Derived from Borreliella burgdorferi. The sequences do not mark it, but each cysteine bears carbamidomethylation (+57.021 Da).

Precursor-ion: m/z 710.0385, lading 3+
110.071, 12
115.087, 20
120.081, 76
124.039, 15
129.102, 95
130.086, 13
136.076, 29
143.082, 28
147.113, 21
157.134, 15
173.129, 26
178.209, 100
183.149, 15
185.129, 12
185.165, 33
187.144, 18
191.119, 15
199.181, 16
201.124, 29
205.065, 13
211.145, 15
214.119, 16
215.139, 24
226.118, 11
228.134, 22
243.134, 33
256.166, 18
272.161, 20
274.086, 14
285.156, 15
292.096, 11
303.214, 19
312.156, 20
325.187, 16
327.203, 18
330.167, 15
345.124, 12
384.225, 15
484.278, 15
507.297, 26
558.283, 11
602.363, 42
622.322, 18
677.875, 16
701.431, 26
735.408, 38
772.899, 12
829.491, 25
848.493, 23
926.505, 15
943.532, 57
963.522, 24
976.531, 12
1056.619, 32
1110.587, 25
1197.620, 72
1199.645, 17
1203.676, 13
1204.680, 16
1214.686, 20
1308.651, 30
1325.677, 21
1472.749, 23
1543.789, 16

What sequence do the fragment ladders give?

Since the precursor at m/z 710.0385 has charge 3+, its neutral mass is 2127.094 Da.

With water plus a proton (19.018) as the starting point, the y ladder from the C-terminus reads:
y1 147.113: +128.095 = K
y? 507.297: +360.184 = a stretch that the mass alone does not identify
y? 622.322: +115.025 = maybe D
y? 735.408: +113.086 = L/I
y? 848.493: +113.085 = L/I
y? 963.522: +115.029 = D
y? 1110.587: +147.065 = F
y? 1197.620: +87.033 = S
y? 1325.677: +128.057 = Q
y? 1472.749: +147.072 = F
y? 1543.789: +71.040 = A
From the final y ion to the whole peptide (MH+): 584.31 = a stretch that the mass alone does not identify

b ions read from the N-terminal end; the starting point is a proton (1.007):
b2 143.082: +142.075 = maybe A + A
b3 256.166: +113.084 = L/I

From b 256.166, y 1543.789 and the neutral mass: 329.15 = a stretch that the mass alone does not identify

Putting the steps together: [gap 142.075]L[gap 329.15]AFQSFDLL[gap 115.025][gap 360.184]K. This is not a full sequence. Each L may be isoleucine.

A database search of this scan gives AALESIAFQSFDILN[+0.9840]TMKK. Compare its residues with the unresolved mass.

142.075 = AA (calculated 142.074)
329.15 = ESI (calculated 329.159)
115.025 = N[+0.9840] (calculated 115.027)
360.184 = TMK (calculated 360.183)
Peptide mass: 2127.092 Da (calculated).

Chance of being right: 99%
Peak identities:
a2 115.087
imm. F 120.081
y1-18 129.102
y1-17 130.086
b2 143.082
y1 147.113
b3 256.166
SIA internal 272.161
LES-18 internal 312.156
LES internal 330.167
y4 507.297
y5 622.322
y6 735.408
y7 848.493
y8 963.522
y9 1110.587
y10 1197.620
y11-17 1308.651
y11 1325.677
y12 1472.749
y13 1543.789